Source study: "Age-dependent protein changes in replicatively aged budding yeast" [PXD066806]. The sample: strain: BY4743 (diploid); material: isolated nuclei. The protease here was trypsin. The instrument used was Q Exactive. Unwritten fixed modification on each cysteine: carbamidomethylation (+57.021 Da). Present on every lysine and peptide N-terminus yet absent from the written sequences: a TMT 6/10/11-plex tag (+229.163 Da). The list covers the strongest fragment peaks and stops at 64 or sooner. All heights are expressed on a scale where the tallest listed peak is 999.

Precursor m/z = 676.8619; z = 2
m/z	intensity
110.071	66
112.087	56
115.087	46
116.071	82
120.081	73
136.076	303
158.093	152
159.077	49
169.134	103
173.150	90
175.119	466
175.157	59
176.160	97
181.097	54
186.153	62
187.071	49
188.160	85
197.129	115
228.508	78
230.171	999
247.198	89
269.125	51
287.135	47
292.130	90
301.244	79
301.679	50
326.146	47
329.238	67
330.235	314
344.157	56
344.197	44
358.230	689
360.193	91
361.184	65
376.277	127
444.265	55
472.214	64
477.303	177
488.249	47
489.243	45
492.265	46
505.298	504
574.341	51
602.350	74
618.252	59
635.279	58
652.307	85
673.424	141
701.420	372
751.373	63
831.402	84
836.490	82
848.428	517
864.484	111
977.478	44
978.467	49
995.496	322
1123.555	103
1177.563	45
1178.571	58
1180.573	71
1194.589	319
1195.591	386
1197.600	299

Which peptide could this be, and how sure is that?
{"QFPVYQGER": "firm"}

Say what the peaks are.
tag ion at 230.171, b1 at 358.230, y7 at 848.428, b2 at 505.298, y1 at 175.119, b4 at 701.420, y8 at 995.496, a1 at 330.235, imm(Y) at 136.076, a2 at 477.303, y1-17 at 158.093, a4 at 673.424, int(PV) at 197.129, b5 at 864.484, int(PV-28) at 169.134, int(PVY) at 360.193, int(YQ) at 292.130, y5 at 652.307, y7-17 at 831.402, a5 at 836.490, b3 at 602.350, imm(F) at 120.081, y3 at 361.184, y4-17 at 472.214, y6 at 751.373, y5-17 at 635.279, y3-17 at 344.157, imm(R-17) at 112.087, int(GE) at 187.071, y8-17 at 978.467, int(GE-28) at 159.077, y2-17 at 287.135, int(PVYQ) at 488.249, y4 at 489.243, y8-18 at 977.478, int(FPV) at 344.197

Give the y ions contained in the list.
y1, y3, y4, y5, y6, y7 and y8.

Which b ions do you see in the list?
b1, b2, b3, b4 and b5.

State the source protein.
Ribosome-associated molecular chaperone SSB2 (SSB2, P40150), residues 443 to 451; number of other genes with the same peptide: 1.